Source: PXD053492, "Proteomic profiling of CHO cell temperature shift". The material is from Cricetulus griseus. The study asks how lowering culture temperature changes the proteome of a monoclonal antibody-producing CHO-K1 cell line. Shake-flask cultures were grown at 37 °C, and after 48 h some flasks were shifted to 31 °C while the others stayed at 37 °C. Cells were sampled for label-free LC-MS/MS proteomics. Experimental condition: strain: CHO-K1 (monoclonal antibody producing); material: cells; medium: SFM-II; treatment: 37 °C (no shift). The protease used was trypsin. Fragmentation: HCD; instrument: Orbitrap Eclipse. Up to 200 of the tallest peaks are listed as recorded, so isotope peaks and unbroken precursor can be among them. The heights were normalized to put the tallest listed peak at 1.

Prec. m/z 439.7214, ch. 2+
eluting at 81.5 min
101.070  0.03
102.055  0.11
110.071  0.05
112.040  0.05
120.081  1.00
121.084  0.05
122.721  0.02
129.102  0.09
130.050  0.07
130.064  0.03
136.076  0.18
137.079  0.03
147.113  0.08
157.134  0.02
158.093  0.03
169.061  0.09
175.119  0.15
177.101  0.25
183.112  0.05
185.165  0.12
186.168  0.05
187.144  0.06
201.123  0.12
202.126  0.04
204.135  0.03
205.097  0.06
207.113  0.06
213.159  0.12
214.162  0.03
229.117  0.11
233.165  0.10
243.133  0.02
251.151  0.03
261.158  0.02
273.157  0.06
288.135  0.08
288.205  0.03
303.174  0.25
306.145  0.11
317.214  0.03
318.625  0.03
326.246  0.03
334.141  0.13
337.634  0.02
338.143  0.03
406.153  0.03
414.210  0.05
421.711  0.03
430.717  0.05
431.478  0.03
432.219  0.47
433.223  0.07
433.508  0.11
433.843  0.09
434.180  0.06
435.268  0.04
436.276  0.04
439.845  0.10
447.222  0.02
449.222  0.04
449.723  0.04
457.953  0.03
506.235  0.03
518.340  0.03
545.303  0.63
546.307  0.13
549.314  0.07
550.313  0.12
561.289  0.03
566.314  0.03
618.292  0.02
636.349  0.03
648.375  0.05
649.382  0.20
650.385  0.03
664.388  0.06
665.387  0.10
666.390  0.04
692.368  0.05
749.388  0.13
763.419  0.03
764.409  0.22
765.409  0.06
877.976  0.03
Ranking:
1. (+42.01)-SGFLEGAR, probability 99%
Molecular formula: C38H59N11O13
Monoisotopic mass: 877.4294 Da
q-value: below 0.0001
Protein: Transmembrane protein 50A (Tmem50a, A0A8C2N2P1)
Order not shown by the fragments: G6-A7
Labelled peaks: 175.12 [y1], 303.17 [y3], 432.22 [y4], 545.30 [y5], 273.16 [y5++], 692.37 [y6], 749.39 [y7], 130.05 [b1], 334.14 [b3], 447.22 [b4], 158.09 [y1-NH3], 414.21 [y4-H2O], 169.06 [b2-H2O], 102.06 [a1], 306.15 [a3], 430.72 [precursor-H2O++], 177.10 [internal GF-CO], 205.10 [internal GF], 233.17 [internal FL-CO], 243.13 [internal LE], 261.16 [internal FL], 120.08 [imm(F)], 121.08 [imm(F) 13C], 433.22 [y4 13C], 546.31 [y5 13C]